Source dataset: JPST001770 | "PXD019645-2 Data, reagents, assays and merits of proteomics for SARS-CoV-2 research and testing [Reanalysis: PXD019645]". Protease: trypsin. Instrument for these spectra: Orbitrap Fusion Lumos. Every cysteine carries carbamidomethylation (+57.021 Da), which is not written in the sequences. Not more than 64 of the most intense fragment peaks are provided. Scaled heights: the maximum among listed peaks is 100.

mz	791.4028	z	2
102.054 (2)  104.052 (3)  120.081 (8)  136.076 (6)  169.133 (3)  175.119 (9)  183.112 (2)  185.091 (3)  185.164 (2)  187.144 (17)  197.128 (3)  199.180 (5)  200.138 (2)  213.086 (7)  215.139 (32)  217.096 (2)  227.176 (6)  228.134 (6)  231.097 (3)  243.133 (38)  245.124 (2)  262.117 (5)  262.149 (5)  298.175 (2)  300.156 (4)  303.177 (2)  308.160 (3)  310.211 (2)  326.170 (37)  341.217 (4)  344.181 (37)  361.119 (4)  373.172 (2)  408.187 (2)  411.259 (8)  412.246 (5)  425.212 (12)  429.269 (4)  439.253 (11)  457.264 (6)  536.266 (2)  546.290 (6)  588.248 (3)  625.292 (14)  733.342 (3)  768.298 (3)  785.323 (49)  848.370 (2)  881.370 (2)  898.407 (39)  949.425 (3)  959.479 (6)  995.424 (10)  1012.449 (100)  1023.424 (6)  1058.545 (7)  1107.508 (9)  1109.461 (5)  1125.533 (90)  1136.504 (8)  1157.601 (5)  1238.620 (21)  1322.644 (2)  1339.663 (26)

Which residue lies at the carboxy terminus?
Arginine [R].

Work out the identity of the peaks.
175.119 (y1), 262.149 (y2), 425.212 (y3), 625.292 (y5), 785.323 (y6), 898.407 (y7), 1012.449 (y8), 1125.533 (y9), 1238.620 (y10), 1339.663 (y11), 243.133 (b2), 344.181 (b3), 457.264 (b4), 245.124 (y2-NH3), 408.187 (y3-NH3), 768.298 (y6-NH3), 995.424 (y8-NH3), 1322.644 (y11-NH3), 326.170 (b3-H2O), 439.253 (b4-H2O), 215.139 (a2), 429.269 (a4), 199.180 (int(IL-CO)), 200.138 (int(LN-CO)), 213.086 (int(ET-H2O)), 227.176 (int(IL)), 228.134 (int(LN)), 231.097 (int(ET)), 341.217 (int(ILN)), 361.119 (int(CAE)), 102.054 (imm. E), 136.076 (imm. Y)

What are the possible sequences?
LETILNLCAEYSR (0.99)

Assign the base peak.
The ion observed at m/z 1012.449 is y8. It represents the last 8 residues (NLCAEYSR), charge 1+.

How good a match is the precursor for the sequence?
A theoretical m/z of 791.4007 puts the error at +2.7 ppm.

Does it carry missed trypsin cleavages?
No missed sites.